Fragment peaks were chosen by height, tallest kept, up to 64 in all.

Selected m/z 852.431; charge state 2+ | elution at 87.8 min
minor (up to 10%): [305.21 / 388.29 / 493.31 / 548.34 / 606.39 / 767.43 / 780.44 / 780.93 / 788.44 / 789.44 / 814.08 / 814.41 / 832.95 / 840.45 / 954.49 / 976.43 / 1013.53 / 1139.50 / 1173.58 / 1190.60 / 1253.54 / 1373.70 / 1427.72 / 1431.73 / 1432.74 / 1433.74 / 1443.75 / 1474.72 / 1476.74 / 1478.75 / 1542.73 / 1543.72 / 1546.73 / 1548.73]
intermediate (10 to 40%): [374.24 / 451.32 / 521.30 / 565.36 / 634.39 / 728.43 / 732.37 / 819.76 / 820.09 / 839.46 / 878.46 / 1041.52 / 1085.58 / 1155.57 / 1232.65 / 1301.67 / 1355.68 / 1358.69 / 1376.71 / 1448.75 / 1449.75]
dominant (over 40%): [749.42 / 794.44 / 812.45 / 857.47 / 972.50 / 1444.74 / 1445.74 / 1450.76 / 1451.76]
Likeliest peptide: [+304.2071]-S[+79.9663]FIDEYNK[+304.2071] - 0.99
Formula: C62[13C]14H117N12[15N]4O25P; Share of listed intensity explained: 46%; Cleavages seen: 7 of 7; Protein: Uncharacterized protein (PF3D7_0212500, O96205); Measured neutral mass: 1702.847 Da; Order not fixed by the main ion series: none
Labelled peaks: {"451.32": "y1", "565.36": "y2", "728.43": "y3", "857.47": "y4", "972.50": "y5", "1085.58": "y6", "1232.65": "y7", "732.37": "b3", "976.43": "b5", "1139.50": "b6", "1253.54": "b7", "548.34": "y2-NH3", "839.46": "y4-H2O", "954.49": "y5-H2O", "521.30": "b2-H3PO4", "634.39": "b3-H3PO4", "749.42": "b4-H3PO4", "878.46": "b5-H3PO4", "1041.52": "b6-H3PO4", "1155.57": "b7-H3PO4", "305.21": "cleaved tag"}

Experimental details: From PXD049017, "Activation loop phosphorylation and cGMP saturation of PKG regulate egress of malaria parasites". This one is from Plasmodium falciparum 3D7. The sample: strain: 3D7; material: schizonts; treatment: compound 2 for 2 h then washout for 15 min; extract: phosphopeptides (SMOAC TiO2 and Fe-NTA), high pH reversed-phase fraction; tmt mix: PKG-GFP control, pkg T695A and pkg T695E lines (rapamycin treated), 3 biological x 2 technical replicates; fraction: 4. The protein sample was treated with trypsin for digestion. These are CID spectra acquired on Orbitrap Eclipse.